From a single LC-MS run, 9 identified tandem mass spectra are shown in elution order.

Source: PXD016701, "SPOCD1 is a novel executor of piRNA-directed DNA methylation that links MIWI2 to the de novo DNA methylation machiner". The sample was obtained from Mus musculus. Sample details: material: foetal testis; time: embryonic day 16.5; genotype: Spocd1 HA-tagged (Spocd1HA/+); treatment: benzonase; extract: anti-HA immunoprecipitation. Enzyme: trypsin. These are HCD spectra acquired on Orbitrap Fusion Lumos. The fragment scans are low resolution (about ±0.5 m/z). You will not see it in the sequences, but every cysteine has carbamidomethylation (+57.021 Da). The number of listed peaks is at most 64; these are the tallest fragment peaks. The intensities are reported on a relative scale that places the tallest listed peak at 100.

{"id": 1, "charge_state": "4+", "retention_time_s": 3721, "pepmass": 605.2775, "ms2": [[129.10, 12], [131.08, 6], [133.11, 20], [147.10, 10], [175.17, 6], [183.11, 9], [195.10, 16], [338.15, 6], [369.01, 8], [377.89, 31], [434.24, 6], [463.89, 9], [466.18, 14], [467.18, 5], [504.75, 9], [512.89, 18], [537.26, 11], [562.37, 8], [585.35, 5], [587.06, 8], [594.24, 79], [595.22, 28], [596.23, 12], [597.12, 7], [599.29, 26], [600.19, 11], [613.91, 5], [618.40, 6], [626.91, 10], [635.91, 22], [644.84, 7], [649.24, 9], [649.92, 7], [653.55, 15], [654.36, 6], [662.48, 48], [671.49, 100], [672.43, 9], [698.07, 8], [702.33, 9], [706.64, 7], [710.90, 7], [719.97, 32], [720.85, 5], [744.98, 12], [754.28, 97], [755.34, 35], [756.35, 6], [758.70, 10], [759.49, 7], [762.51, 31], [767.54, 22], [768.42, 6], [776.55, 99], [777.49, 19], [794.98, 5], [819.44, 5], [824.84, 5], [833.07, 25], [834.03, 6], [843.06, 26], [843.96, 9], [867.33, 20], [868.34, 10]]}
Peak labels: 175.17 -> y_1 | 195.10 -> b_2 | 338.15 -> y_2 | 377.89 -> y_6(2+) | 434.24 -> y_7(2+) | 466.18 -> y_3 | 467.18 -> y_3+i | 537.26 -> y_4 | 585.35 -> b_11(2+) | 594.24 -> y_5 | 595.22 -> y_5+i | 626.91 -> b_12-18(2+) | 635.91 -> b_12(2+) | 662.48 -> b_13-18(2+) | 671.49 -> b_13(2+) | 702.33 -> b_7 | 719.97 -> b_14(2+) | 754.28 -> y_6 | 755.34 -> y_6+i | 767.54 -> b_15-18(2+) | 776.55 -> b_15(2+) | 833.07 -> b_16(2+) | 867.33 -> y_7 | 868.34 -> y_7+i
Plausible peptides: {"GHGTGYESENHTAPILCGAQYR": "firm"}
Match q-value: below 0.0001
Source protein: Wilms tumor protein homolog (Wt1, A2A400)

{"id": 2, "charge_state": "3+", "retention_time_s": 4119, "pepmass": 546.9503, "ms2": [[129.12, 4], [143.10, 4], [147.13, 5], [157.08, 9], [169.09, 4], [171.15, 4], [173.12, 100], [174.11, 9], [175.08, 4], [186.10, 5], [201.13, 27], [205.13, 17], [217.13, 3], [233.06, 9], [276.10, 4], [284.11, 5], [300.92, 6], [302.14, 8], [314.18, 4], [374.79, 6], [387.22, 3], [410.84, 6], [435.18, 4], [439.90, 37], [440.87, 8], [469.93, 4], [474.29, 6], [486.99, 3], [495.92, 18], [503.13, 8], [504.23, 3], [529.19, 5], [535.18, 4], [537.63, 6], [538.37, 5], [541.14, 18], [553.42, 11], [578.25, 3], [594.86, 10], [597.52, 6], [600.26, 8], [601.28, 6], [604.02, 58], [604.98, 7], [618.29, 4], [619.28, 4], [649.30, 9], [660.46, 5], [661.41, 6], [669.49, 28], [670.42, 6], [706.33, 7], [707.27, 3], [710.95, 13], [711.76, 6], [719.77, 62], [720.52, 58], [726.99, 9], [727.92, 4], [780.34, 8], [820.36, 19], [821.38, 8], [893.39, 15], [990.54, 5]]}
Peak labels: 157.08 -> y_1-18 | 173.12 -> a_2 | 201.13 -> b_2 | 276.10 -> y_2 | 284.11 -> b_3-18 | 302.14 -> b_3 | 495.92 -> y_9(2+) | 503.13 -> y_4 | 504.23 -> y_4+i | 541.14 -> precursor-18(3+) | 553.42 -> y_10(2+) | 594.86 -> y_11-18(2+) | 600.26 -> y_5-18 | 604.02 -> y_11(2+) | 618.29 -> y_5 | 649.30 -> b_6 | 669.49 -> y_12(2+) | 706.33 -> b_7 | 707.27 -> b_7+i | 710.95 -> y_13-18(2+) | 719.77 -> y_13(2+) | 820.36 -> y_7 | 821.38 -> y_7+i | 990.54 -> y_9
Plausible peptides: {"SITMTDGLTTDKVTR": "firm"}
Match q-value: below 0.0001
Source protein: SH2 domain-containing protein 3C (Sh2d3c, Q9QZS8)

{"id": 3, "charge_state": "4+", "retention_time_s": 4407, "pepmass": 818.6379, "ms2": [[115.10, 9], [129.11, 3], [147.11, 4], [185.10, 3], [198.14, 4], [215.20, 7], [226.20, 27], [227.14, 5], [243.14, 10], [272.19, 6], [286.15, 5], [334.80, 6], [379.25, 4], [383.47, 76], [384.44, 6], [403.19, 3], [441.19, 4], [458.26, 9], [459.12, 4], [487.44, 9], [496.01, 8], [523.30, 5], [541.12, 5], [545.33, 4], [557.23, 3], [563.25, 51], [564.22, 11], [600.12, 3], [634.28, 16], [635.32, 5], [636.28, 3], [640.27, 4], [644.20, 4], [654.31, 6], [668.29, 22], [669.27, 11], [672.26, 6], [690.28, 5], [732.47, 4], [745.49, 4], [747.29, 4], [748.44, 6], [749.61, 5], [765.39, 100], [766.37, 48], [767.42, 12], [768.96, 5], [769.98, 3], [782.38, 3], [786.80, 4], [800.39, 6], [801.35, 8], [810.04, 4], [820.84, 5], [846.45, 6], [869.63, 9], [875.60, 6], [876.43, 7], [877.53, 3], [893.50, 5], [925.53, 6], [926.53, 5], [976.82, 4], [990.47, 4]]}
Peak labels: 243.14 -> b_2 | 383.47 -> y_7(2+) | 403.19 -> b_3 | 458.26 -> y_4 | 459.12 -> y_4+i | 496.01 -> y_9(2+) | 557.23 -> b_5-18 | 668.29 -> y_6 | 669.27 -> y_6+i | 672.26 -> b_6-18 | 690.28 -> b_6 | 748.44 -> y_7-17 | 765.39 -> y_7 | 766.37 -> y_7+i | 893.50 -> y_8 | 925.53 -> b_17(2+) | 990.47 -> y_9
Plausible peptides: {"IECDGDSKAETTEKDAVTEDSPQPPLPSVR": "firm"}
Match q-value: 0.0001

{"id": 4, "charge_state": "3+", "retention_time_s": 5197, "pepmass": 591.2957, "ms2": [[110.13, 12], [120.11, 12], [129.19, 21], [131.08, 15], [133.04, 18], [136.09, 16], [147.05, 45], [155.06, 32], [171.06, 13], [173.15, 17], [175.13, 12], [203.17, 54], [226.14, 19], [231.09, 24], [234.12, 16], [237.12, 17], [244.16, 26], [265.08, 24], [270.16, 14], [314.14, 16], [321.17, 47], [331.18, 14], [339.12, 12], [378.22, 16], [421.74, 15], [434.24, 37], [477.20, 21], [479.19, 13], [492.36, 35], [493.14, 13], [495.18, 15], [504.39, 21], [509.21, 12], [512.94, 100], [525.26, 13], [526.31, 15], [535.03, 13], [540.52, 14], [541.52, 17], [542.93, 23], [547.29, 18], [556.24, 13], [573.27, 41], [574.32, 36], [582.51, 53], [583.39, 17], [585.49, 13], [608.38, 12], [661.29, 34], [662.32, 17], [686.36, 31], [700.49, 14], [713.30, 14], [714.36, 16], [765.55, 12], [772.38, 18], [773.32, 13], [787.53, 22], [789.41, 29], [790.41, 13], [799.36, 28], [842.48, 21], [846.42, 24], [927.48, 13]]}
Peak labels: 136.09 -> imm(Y) | 147.05 -> y_1 | 203.17 -> a_2 | 231.09 -> b_2 | 234.12 -> y_2 | 314.14 -> b_3-18 | 321.17 -> y_3 | 331.18 -> y_6(2+) | 434.24 -> y_4 | 477.20 -> b_4-18 | 492.36 -> b_8(2+) | 495.18 -> b_4 | 547.29 -> y_5 | 556.24 -> b_9(2+) | 582.51 -> y_10(2+) | 585.49 -> precursor-18(3+) | 608.38 -> b_5 | 661.29 -> y_6 | 662.32 -> y_6+i | 789.41 -> y_7 | 790.41 -> y_7+i
Plausible peptides: {"VMTYICSQQNILSSK": "firm"}
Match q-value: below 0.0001
Source protein: Alpha-fetoprotein (Afp, P02772)

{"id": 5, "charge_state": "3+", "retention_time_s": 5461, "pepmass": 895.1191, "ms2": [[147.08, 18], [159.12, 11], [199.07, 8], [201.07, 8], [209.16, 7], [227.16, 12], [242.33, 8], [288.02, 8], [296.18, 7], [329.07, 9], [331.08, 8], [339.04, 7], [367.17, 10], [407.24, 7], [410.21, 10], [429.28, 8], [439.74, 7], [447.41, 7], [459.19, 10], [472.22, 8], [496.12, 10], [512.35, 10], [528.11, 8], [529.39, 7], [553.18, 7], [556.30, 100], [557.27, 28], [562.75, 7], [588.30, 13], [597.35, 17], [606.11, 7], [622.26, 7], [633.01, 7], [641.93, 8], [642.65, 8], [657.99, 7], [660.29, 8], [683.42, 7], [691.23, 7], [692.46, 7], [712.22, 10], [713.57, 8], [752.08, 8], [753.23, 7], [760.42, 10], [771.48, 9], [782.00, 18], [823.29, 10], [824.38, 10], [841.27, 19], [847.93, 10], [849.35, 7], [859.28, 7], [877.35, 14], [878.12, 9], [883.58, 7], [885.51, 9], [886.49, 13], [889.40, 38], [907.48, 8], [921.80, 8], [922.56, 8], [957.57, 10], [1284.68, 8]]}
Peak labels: 147.08 -> y_1 | 329.07 -> b_7(2+) | 367.17 -> b_4-17 | 459.19 -> y_4 | 496.12 -> b_5-17 | 556.30 -> y_5 | 557.27 -> y_5+i | 606.11 -> b_13-18(2+) | 641.93 -> b_14-18(2+) | 683.42 -> y_13-18(2+) | 691.23 -> b_15-18(2+) | 712.22 -> y_7 | 771.48 -> y_15(2+) | 823.29 -> b_9-18 or y_8-18 | 841.27 -> b_9 or y_8 | 877.35 -> y_17-18(2+) | 886.49 -> y_17(2+) | 889.40 -> precursor-18(3+) | 921.80 -> b_19(2+) or y_18(2+) | 957.57 -> y_19(2+) | 1284.68 -> y_12
Plausible peptides: {"QPSAESGLAAETSAVSQDLEGVPPSKK": "good"}
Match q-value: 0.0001
Source protein: B-cell CLL/lymphoma 7 protein family member A (Bcl7a, Q9CXE2)

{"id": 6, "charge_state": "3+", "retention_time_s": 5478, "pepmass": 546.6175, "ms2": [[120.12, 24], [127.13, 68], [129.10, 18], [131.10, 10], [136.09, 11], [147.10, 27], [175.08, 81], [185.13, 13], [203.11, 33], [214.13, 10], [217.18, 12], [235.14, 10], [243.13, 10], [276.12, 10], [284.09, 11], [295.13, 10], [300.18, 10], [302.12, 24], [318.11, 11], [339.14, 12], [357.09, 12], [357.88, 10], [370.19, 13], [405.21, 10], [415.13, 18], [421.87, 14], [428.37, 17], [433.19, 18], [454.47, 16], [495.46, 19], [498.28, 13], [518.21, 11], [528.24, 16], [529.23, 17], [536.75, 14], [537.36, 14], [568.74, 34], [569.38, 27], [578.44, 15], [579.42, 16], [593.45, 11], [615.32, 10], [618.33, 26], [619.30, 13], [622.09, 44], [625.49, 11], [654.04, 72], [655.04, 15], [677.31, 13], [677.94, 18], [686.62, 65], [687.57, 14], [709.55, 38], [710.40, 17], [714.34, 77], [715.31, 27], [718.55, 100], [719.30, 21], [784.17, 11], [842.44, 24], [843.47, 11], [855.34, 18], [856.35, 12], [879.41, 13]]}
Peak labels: 120.12 -> imm(F) | 175.08 -> y_1 | 185.13 -> b_2-18 | 203.11 -> b_2 | 421.87 -> y_7(2+) | 495.46 -> y_8(2+) | 568.74 -> y_9(2+) | 625.49 -> y_10(2+) | 654.04 -> y_11(2+) | 714.34 -> y_6 | 715.31 -> y_6+i | 718.55 -> y_12(2+) | 784.17 -> y_13(2+) | 842.44 -> y_7 | 843.47 -> y_7+i
Plausible peptides: {"AMEGIFM(+15.99)KPSELLR": "firm"}
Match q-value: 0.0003
Source protein: Stromal cell-derived factor 2 (Sdf2, Q9DCT5)

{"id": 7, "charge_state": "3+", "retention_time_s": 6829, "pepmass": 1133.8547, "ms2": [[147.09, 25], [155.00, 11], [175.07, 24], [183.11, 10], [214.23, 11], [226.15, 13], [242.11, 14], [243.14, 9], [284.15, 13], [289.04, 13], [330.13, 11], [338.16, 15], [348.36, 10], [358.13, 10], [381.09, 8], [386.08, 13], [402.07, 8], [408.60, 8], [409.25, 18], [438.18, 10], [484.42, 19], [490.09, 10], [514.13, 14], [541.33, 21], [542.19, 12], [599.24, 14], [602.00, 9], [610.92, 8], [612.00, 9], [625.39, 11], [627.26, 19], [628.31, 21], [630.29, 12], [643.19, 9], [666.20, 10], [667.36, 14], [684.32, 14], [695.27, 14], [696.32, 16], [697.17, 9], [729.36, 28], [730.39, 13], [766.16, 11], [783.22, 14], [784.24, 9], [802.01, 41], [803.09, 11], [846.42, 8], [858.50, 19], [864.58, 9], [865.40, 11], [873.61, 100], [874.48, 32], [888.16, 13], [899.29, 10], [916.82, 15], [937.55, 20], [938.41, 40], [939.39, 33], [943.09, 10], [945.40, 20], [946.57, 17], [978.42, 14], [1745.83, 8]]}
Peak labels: 175.07 -> y_1 | 242.11 -> b_2 | 338.16 -> b_3-17 | 409.25 -> b_4-17 | 484.42 -> y_4 | 541.33 -> y_5 | 610.92 -> b_10(2+) | 628.31 -> y_6 | 684.32 -> b_6 | 729.36 -> y_7 | 730.39 -> y_7+i | 858.50 -> y_8 | 864.58 -> y_17-18(2+) | 873.61 -> y_17(2+) | 916.82 -> y_18(2+) | 945.40 -> y_9 | 1745.83 -> y_17
Plausible peptides: {"QILAEEVCNYMESSPGACQISSSETSGPLVR": "good"}
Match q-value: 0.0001
Source protein: Zinc finger BED domain-containing protein 6 (Zbed6, D2EAC2)

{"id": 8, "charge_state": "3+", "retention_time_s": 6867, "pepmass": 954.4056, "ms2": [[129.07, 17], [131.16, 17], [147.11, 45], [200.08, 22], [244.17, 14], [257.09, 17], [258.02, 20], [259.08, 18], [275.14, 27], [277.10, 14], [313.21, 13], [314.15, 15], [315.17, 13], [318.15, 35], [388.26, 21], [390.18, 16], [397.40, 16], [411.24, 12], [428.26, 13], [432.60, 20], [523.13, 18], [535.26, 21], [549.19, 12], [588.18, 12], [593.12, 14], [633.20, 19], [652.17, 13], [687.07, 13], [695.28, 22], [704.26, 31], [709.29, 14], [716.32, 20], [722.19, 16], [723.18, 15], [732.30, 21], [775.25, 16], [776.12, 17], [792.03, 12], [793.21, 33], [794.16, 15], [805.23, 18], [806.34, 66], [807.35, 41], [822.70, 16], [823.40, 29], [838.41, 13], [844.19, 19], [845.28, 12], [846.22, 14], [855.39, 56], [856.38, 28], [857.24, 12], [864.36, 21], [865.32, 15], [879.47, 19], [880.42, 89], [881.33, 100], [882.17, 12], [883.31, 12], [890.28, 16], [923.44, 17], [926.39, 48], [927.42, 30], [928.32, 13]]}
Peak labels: 129.07 -> y_1-18 | 147.11 -> y_1 | 257.09 -> y_2-18 | 275.14 -> y_2 | 277.10 -> b_2 | 388.26 -> y_3 | 428.26 -> y_6(2+) | 523.13 -> b_4 | 535.26 -> y_4 | 633.20 -> b_5-18 | 695.28 -> y_5 | 704.26 -> b_6-18 | 722.19 -> b_6 | 775.25 -> b_7-18 | 793.21 -> b_7 | 794.16 -> b_7+i | 838.41 -> b_15-18(2+) or y_6-17 | 855.39 -> y_6 | 856.38 -> y_6+i | 864.36 -> b_8 | 865.32 -> b_8+i | 926.39 -> y_7 | 927.42 -> y_7+i
Plausible peptides: {"EM(+15.99)MDQAAAQLAQDNCELACCFIQK": "good", "EMM(+15.99)DQAAAQLAQDNCELACCFIQK": "speculative"}
Source protein: CCR4-NOT transcription complex subunit 1 (Cnot1, Q6ZQ08)

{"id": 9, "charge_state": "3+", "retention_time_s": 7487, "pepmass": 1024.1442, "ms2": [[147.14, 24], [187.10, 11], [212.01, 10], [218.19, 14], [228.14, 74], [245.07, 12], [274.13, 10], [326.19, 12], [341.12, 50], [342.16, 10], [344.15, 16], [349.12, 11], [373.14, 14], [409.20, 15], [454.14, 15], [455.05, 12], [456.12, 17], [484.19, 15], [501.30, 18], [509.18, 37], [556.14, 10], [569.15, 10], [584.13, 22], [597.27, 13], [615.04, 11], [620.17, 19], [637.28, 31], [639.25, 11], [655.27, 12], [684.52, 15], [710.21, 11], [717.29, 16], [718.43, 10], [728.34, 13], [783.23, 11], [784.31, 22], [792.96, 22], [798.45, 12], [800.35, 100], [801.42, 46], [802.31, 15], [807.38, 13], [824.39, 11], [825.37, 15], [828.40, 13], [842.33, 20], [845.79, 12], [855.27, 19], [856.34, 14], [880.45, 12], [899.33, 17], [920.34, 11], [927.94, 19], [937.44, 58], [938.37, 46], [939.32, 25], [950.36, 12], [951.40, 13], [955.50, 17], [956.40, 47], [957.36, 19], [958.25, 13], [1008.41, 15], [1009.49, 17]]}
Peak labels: 147.14 -> y_1 | 218.19 -> y_2 | 228.14 -> b_2 | 341.12 -> b_3 | 349.12 -> y_3 | 509.18 -> y_4 | 637.28 -> y_5 | 800.35 -> y_6 | 801.42 -> y_6+i | 824.39 -> b_8-18 | 825.37 -> b_8-17 | 842.33 -> b_8 | 899.33 -> y_7 | 937.44 -> b_9-18 | 955.50 -> b_9 | 956.40 -> y_8 | 957.36 -> y_8+i
Plausible peptides: {"LNLLDDGTLMIQNTQEADEGVYQCMAK": "firm"}
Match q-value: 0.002
Source protein: Peroxidasin homolog (Pxdn, Q3UQ28)